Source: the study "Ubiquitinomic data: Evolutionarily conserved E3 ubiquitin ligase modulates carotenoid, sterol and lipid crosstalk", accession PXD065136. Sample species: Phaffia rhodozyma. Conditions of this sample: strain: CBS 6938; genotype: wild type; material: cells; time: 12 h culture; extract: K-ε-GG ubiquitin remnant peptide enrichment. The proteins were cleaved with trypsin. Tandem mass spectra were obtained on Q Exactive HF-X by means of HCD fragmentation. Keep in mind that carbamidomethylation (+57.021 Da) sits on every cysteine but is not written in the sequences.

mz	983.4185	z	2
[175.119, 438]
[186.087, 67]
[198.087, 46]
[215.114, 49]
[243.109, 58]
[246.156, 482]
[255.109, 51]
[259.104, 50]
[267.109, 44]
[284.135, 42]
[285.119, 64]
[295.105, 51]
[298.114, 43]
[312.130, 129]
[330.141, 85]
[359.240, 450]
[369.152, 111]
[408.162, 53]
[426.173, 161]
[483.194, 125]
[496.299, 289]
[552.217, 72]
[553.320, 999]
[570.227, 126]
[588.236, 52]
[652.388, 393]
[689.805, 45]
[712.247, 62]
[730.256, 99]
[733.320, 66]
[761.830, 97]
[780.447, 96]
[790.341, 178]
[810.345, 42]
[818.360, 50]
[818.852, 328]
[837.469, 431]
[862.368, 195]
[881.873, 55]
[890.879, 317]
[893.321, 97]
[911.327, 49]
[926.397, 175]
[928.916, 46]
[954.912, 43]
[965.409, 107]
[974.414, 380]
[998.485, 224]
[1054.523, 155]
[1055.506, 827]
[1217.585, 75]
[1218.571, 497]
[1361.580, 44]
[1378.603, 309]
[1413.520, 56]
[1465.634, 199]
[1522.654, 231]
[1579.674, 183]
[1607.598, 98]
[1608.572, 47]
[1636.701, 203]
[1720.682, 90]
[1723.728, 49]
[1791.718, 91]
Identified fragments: y1 175.119, b3 186.087, a4 215.114, b4 243.109, y2 246.156, internal GSGG 259.104, b5-H2O 312.130, b5 330.141, y3 359.240, b6-H2O 369.152, b7-H2O 426.173, b8-H2O 483.194, y4 496.299, y5 553.320, b9-H2O 570.227, b9 588.236, y6 652.388, y12++ 689.805, b10-H2O 730.256, y13++ 733.320, y14++ 761.830, y15++ 790.341, y16-NH3++ 810.345, y16++ 818.852, y17++ 862.368, y18-H2O++ 881.873, y18++ 890.879, b11-H2O 893.321, b11 911.327, y19++ 926.397, y20++ 954.912, p-H2O++ 974.414, y9 998.485, y10 1055.506, y11 1218.571, y12-NH3 1361.580, y12 1378.603, b16 1413.520, y13 1465.634, y14 1522.654, y15 1579.674, b18 1607.598, y16 1636.701, b19 1720.682, y17 1723.728, b20 1791.718
Call: GGAGSGGGSCYGCGQ(+0.98)VGHLAR
Reliability: fair, 65%
Observed mass: 1964.822 Da